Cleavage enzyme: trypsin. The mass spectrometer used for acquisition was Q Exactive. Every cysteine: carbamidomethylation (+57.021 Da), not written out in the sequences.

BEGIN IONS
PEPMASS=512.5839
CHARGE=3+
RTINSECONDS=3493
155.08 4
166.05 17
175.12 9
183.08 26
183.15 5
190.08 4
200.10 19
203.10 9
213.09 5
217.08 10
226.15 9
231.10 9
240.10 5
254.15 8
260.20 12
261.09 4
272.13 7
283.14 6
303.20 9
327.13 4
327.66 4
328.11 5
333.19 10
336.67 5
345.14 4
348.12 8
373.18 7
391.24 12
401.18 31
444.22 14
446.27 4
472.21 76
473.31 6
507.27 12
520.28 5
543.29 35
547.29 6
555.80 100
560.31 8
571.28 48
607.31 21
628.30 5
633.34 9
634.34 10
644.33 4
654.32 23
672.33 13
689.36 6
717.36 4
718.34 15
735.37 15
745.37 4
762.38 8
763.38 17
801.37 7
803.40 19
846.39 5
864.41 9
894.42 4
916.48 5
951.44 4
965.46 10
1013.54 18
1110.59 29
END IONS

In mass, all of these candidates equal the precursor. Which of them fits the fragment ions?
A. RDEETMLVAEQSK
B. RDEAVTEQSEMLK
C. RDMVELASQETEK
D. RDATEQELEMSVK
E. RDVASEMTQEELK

It's B: RDEAVTEQSEMLK.

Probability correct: 99%
Fragment ions: 472.21 (b4), 571.28 (b5), 543.29 (a5), 401.18 (b3), 654.32 (b6-H2O), 607.31 (y5), 718.34 (y6-NH3), 735.37 (y6), 444.22 (a4), 672.33 (b6), 260.20 (y2), 391.24 (y3), 965.46 (y8), 864.41 (y7), 348.12 (SEM internal), 373.18 (a3), 272.13 (b2), 801.37 (b7), 520.28 (y4), 336.67 (b6++), 846.39 (y7-H2O), 644.33 (a6), 345.14 (EQS internal), 327.13 (EQS-H2O internal), 717.36 (y6-H2O), 327.66 (b6-H2O++)
Probable co-eluting peptide: AQPKPPINENISAR (3+), giving 175.12 (y1), 200.10 (b2), 333.19 (y3), 446.27 (y4), 560.31 (y5), 689.36 (y6), 803.40 (y7), 916.48 (y8), 1013.54 (y9), 1110.59 (y10)